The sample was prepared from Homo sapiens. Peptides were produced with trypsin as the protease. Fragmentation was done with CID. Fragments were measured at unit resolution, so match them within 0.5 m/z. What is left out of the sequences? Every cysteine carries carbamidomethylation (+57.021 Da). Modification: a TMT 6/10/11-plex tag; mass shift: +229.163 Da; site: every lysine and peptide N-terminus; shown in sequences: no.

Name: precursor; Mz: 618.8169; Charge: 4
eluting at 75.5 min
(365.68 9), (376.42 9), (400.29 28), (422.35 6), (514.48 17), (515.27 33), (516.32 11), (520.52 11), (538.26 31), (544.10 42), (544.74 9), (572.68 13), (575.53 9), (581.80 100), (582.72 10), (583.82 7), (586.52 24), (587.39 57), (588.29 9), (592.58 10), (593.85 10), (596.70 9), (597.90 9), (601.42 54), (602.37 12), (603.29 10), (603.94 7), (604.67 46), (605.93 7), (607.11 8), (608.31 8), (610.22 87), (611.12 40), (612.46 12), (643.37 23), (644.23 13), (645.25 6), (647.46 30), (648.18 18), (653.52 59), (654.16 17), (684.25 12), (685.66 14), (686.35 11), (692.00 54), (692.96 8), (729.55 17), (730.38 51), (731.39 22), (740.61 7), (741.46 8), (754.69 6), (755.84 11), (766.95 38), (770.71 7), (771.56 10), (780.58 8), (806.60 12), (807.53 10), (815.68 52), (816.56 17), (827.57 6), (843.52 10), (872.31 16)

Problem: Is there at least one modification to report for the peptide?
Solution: The answer is no.

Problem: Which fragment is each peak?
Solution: y3 = 400.29, y4 = 515.27, y5 = 643.37, y6 = 730.38, y7 = 843.52, y7(2+) = 422.35, y11(2+) = 586.52, y13(2+) = 686.35, y16(3+) = 603.94, b5 = 827.57, b11(2+) = 729.55, b13(2+) = 815.68, b13(3+) = 544.10, b14(2+) = 872.31, b14(3+) = 581.80, b16(3+) = 653.52, b17(3+) = 692.00, b19(3+) = 766.95, y4 13C = 516.32, y6 13C = 731.39

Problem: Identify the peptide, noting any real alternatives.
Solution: LSSFYHHEAGVTALSQDPQR, probability 0.98

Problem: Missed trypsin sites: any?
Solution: There are none.

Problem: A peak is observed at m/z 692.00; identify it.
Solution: The identity of the m/z 692.00 peak is b17(3+): the first 17 residues (LSSFYHHEAGVTALSQD), charge 3+.

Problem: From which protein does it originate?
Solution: Ankyrin repeat and LEM domain-containing protein 2 (ANKLE2, Q86XL3), residues 117 to 136.

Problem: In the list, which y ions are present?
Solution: y3, y4, y5, y6, y7, y11, y13 and y16.